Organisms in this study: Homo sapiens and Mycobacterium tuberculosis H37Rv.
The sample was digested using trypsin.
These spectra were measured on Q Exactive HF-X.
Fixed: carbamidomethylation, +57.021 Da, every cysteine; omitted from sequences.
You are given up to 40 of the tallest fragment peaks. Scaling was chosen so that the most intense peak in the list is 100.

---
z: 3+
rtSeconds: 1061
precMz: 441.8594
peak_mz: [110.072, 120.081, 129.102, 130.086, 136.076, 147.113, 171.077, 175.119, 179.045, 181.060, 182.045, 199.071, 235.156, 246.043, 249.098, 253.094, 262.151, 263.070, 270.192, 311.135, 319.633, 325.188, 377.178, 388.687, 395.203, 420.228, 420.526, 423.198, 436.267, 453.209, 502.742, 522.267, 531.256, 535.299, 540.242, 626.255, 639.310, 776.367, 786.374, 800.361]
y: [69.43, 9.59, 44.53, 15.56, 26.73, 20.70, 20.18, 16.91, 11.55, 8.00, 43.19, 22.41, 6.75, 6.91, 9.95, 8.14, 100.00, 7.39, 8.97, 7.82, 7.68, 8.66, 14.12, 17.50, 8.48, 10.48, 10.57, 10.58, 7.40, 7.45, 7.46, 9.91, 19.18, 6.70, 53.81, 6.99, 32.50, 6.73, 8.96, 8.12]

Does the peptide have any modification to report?
Yes, record oxidation on M2.

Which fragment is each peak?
{"175.119": "y(1)+", "262.151": "y(2)+", "377.178": "y(3)+", "540.242": "y(4)+", "639.310": "y(5)+", "776.367": "y(6)+", "388.687": "y(6)++", "453.209": "y(7)++", "502.742": "y(8)++", "531.256": "y(9)++", "263.070": "b(2)+", "199.071": "b(2)-CH4SO+", "420.526": "parent-CH4SO+++", "423.198": "int. GVEH", "110.072": "H immonium", "136.076": "Y immonium"}

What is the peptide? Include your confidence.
{"DM[+15.9949]GVEHVYDSR": 0.99}

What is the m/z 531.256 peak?
m/z 531.256 is due to y(9)++, that is, the last 9 residues (GVEHVYDSR), charge 2+.

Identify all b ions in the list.
b2.

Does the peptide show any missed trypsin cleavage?
No missed sites.